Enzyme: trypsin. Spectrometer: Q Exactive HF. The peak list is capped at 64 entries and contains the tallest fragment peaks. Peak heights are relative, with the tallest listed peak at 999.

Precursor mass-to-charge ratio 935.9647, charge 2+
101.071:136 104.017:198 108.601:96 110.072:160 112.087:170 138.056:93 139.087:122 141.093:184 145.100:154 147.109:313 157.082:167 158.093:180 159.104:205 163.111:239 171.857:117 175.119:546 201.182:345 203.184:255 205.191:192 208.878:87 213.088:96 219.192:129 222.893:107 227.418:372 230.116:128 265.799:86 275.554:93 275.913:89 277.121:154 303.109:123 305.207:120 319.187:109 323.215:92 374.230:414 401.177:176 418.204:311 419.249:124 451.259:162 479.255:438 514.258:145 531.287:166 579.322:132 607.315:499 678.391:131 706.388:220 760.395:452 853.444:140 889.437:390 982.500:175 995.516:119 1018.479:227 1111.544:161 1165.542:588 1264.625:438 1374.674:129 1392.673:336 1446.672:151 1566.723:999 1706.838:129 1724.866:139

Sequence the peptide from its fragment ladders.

Precursor m/z 935.9647 at 2+ works out to 1869.915 Da neutral mass.

y ladder, read from the C-terminal end, beginning with water plus a proton (19.018):
y1 175.119: +156.101 = R
y? 418.204: +243.085 = possibly D + Q, or E + N, or G + W (order not shown)
y? 531.287: +113.083 = L/I
y? 760.395: +229.108 = possibly Q + T (order not shown)
y? 889.437: +129.042 = E
y? 1018.479: +129.042 = E
y? 1165.542: +147.063 = F
y? 1264.625: +99.083 = V
y? 1392.673: +128.048 = Q
The gap from the last y ion to the whole peptide (MH+) is 478.25, which corresponds to a gap, not read here

The b ions, taken from the N-terminus, build up from a proton (1.007):
b? 479.255: +478.248 = a gap, not read here
b? 607.315: +128.060 = Q
b? 706.388: +99.073 = V
b? 853.444: +147.056 = F
b? 982.500: +129.056 = E
b? 1111.544: +129.044 = E

Together the steps give [gap 478.248]QVFEE[gap 229.108]L[gap 243.085]R, with each open stretch written as its mass. L stands for leucine or isoleucine, which have the same mass.

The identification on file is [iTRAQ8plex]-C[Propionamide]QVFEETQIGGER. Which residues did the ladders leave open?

478.248 Da is [iTRAQ8plex]-C[Propionamide], whose residues add up to 478.252.
229.108 Da is TQ, whose residues add up to 229.106.
243.085 Da is GGE, whose residues add up to 243.086.
Whole peptide: calculated 1869.920 Da, measured 1869.915.

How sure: fairly confident
Fragment annotation: 175.119 = y1, 418.204 = y4, 531.287 = y5, 760.395 = y7, 889.437 = y8, 1018.479 = y9, 1165.542 = y10, 1264.625 = y11, 1392.673 = y12, 479.255 = b1, 607.315 = b2, 706.388 = b3, 853.444 = b4, 982.500 = b5, 1111.544 = b6, 158.093 = y1-NH3, 401.177 = y4-NH3, 514.258 = y5-NH3, 1374.674 = y12-H2O, 451.259 = a1, 579.322 = a2, 678.391 = a3, 101.071 = imm Q, 112.087 = imm R-NH3